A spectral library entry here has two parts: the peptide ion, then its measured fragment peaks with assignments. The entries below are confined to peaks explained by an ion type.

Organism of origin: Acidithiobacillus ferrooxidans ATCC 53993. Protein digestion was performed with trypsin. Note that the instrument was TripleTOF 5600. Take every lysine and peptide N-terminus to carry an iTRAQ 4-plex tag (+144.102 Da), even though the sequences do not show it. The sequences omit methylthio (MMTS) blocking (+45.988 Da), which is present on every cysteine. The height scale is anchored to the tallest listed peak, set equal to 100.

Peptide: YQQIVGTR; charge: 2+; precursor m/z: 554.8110
(112.087 13.27) imm R-NH3
(175.118 33.75) y1
(259.142 15.92) y2-NH3
(280.179 27.13) a1
(308.176 34.11) b1
(316.161 18.57) y3-NH3
(333.190 31.09) y3
(370.205 33.75) internal-QQI
(415.223 21.95) y4-NH3
(436.228 31.90) b2
(546.288 38.86) b3-H2O
(564.285 100.00) b3
(673.396 54.97) y6
(677.365 41.70) b4
(783.455 13.27) y7-H2O
(784.429 39.44) y7-NH3
(801.450 99.68) y7
How sure: almost certain

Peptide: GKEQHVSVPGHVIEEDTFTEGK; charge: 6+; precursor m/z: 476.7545
(110.073 93.95) imm H
(120.083 100.00) imm F
(291.216 34.74) y1
(292.141 19.26) internal-PGH
(302.190 8.92) b3++
(348.239 85.64) y2
(391.210 11.34) internal-VPGH
(459.267 33.20) y3-H2O
(474.324 9.72) b2
(484.273 31.57) b6++
(575.366 11.00) a3
(578.322 16.52) y4
(603.370 30.25) b3
(731.429 25.37) b4
(840.490 91.41) a5
(868.487 26.39) b5
(967.546 9.88) b6
(1036.570 63.46) b7-H2O
(1054.578 28.39) b7
(1125.656 11.89) a8
(1135.634 22.09) b8-H2O
(1153.649 27.40) b8
(1307.724 30.47) b10
(1444.785 9.14) b11
How sure: almost certain

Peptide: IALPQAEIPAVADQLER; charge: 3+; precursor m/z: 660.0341
(101.072 2.72) imm Q
(102.056 3.41) imm E
(141.101 6.90) internal-PA-CO
(145.109 8.07) tag ion
(169.096 11.90) internal-PA
(175.120 8.35) y1
(201.087 3.04) internal-AE
(226.119 11.58) internal-PQ
(230.200 4.85) a1
(244.093 4.58) internal-DQ
(258.193 8.83) b1
(268.166 8.09) internal-PAV
(287.133 3.88) y2-NH3
(297.155 7.35) internal-PQA
(301.235 2.43) a2
(304.161 3.32) y2
(315.128 6.40) internal-ADQ
(329.230 31.57) b2
(339.199 5.84) internal-LPQ
(357.176 3.42) y6-H2O++
(400.214 3.42) y3-NH3
(414.316 25.76) a3
(417.246 3.61) y3
(426.196 9.78) internal-PQAE
(428.213 2.90) internal-ADQL
(442.312 100.00) b3
(454.226 7.15) internal-PAVAD
(527.284 4.28) y4-H2O
(528.272 6.20) y4-NH3
(539.365 2.75) b4
(545.296 32.84) y4
(582.281 3.47) internal-PAVADQ
(639.427 5.89) a5
(643.306 3.16) y5-NH3
(667.420 8.12) b5
(710.459 2.55) a6
(714.340 2.48) y6-NH3
(731.359 27.59) y6
(738.459 3.36) b6
(830.426 25.20) y7
(839.504 2.65) a7
(867.493 21.29) b7
(901.458 27.91) y8
(981.497 3.80) y9-NH3
(998.525 2.79) y9
(1111.601 4.23) y10
How sure: almost certain

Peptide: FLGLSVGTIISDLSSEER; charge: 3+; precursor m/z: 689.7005
(120.082 20.69) imm F
(175.120 20.69) y1
(292.179 27.73) b1
(304.161 20.13) y2
(415.184 16.15) y3-H2O
(462.283 59.86) b3
(520.246 23.44) y4
(547.365 40.09) a4
(575.359 70.07) b4
(607.257 36.69) y5
(644.387 84.57) b5-H2O
(662.400 75.05) b5
(702.322 21.15) y6-H2O
(720.346 84.96) y6
(743.443 49.93) b6-H2O
(818.474 53.27) b7
(835.364 51.86) y7
(901.518 62.30) b8-H2O
(904.394 19.06) y8-H2O
(919.524 22.75) b8
(922.404 100.00) y8
(1017.458 17.24) y9-H2O
(1035.480 73.39) y9
How sure: almost certain

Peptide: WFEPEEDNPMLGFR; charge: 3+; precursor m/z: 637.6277
(120.081 15.42) imm F
(145.111 24.54) tag ion
(229.102 15.59) internal-PM
(245.133 8.87) internal-ML
(302.155 11.27) internal-MLG
(303.188 8.12) a1
(305.165 11.91) y2-NH3
(331.188 49.05) b1
(362.184 16.09) y3-NH3
(379.206 35.52) y3
(475.262 19.81) y4-NH3
(478.258 30.57) b2
(492.293 53.27) y4
(579.304 18.84) a3
(607.298 100.00) b3
(623.331 52.59) y5
(703.355 9.20) y6-NH3
(704.344 13.24) b4
(720.383 84.67) y6
(833.387 14.78) b5
(834.419 25.12) y7
(949.459 10.35) y8
(1061.483 7.12) y9-NH3
(1077.454 19.41) b7
(1191.516 10.91) b8
How sure: almost certain